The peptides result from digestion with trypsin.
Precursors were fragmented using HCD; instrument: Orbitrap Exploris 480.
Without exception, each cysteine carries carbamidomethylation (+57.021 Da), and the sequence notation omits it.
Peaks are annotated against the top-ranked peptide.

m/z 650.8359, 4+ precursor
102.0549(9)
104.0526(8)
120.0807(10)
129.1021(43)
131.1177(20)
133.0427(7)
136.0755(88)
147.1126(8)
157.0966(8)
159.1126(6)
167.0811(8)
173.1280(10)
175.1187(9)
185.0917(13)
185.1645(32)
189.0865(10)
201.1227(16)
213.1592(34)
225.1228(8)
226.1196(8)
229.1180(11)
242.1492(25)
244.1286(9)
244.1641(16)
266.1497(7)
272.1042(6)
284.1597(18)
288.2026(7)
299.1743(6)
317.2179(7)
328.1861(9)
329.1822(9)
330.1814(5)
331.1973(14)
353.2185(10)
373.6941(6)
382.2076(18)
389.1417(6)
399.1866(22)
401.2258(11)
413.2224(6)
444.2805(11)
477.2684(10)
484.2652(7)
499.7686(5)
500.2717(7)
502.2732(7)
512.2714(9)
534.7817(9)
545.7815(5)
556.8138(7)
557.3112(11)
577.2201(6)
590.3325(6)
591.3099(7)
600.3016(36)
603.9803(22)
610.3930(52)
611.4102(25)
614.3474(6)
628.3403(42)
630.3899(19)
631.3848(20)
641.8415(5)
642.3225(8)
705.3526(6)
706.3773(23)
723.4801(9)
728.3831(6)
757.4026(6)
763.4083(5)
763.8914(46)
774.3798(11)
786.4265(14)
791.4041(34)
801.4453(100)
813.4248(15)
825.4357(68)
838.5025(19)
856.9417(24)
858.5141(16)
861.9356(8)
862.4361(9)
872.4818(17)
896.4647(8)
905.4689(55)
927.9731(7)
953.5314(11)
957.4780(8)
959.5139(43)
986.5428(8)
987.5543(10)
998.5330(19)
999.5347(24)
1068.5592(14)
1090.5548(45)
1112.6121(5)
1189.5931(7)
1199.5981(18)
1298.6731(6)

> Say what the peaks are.
175.1187 y1 +R, 728.3831 y6, 825.4357 y7 +P, 413.2224 y7²⁺, 953.5314 y8 +K, 477.2684 y8²⁺, 1068.5592 y9 +D, 534.7817 y9²⁺, 1199.5981 y10 +M, 600.3016 y10²⁺, 1298.6731 y11 +V, 706.3773 y12²⁺ +L, 763.8914 y13²⁺ +D, 813.4248 y14²⁺ +V, 856.9417 y15²⁺ +S, 905.4689 y16²⁺ +P, 603.9803 y16³⁺, 628.3403 b6, 791.4041 b7 +Y, 1189.5931 b11, 896.4647 y16-H2O²⁺, 774.3798 b7-NH3, 957.4780 b9-H2O, 927.9731 b17-H2O²⁺, 763.4083 a7, 266.1497 internal PSV-H2O, 284.1597 internal PSV, 328.1861 internal VDL, 399.1866 internal PSVD, 512.2714 internal PSVDL, 104.0526 imm M, 136.0755 imm Y

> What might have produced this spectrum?
#1 SNKINAYPSVDLVMDKPNGPVWR, 99%

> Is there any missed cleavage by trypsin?
1, located after K3.

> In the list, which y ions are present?
y1, y6, y7, y8, y9, y10, y11, y12, y13, y14, y15 and y16.

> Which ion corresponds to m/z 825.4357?
Peak m/z 825.4357 -> y7: the last 7 residues (PNGPVWR), charge 1+.

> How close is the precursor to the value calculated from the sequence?
From the calculated m/z, 650.8377, an error of -2.8 ppm follows.